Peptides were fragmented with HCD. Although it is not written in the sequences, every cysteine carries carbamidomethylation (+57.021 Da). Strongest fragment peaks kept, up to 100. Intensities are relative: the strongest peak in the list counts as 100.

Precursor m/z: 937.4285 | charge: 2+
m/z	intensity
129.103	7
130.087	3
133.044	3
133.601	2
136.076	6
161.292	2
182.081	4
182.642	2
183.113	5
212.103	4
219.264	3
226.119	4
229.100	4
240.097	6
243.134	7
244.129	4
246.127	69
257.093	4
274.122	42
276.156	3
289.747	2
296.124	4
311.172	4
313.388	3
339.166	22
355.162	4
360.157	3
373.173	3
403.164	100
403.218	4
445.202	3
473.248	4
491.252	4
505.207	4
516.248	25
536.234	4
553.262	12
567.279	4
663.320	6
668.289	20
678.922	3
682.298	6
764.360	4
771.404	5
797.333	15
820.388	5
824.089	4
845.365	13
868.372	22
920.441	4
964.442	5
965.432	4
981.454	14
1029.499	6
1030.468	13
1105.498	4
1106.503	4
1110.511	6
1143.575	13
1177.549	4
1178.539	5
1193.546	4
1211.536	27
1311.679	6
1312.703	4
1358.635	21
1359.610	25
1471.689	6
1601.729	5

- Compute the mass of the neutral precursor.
  Multiplying (m/z − 1.00728) by 2 gives a neutral mass of 1872.842 Da.

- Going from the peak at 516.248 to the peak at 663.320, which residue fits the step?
  The gap is 147.072, which matches phenylalanine (F), residue mass 147.068.

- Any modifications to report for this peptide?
  Negative.

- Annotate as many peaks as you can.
  133.044 is a(1) | 136.076 is immonium Y | 182.081 is y(1) | 243.134 is int. LE | 244.129 is int. DK | 246.127 is a(2) | 274.122 is b(2) | 296.124 is y(2) | 355.162 is int. EDK-H2O | 373.173 is int. EDK | 403.164 is b(3) | 491.252 is int. ELFT | 516.248 is b(4) | 536.234 is y(4)-NH3 | 553.262 is y(4) | 663.320 is b(5) | 668.289 is y(5) | 764.360 is b(6) | 797.333 is y(6) | 868.372 is y(7) | 981.454 is y(8) | 1211.536 is y(10) | 1471.689 is y(12)

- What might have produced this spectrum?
  CLELFTELAEDKENY, probability 0.99

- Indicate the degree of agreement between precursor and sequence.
  Calculated m/z: 937.4298; error: -1.4 ppm.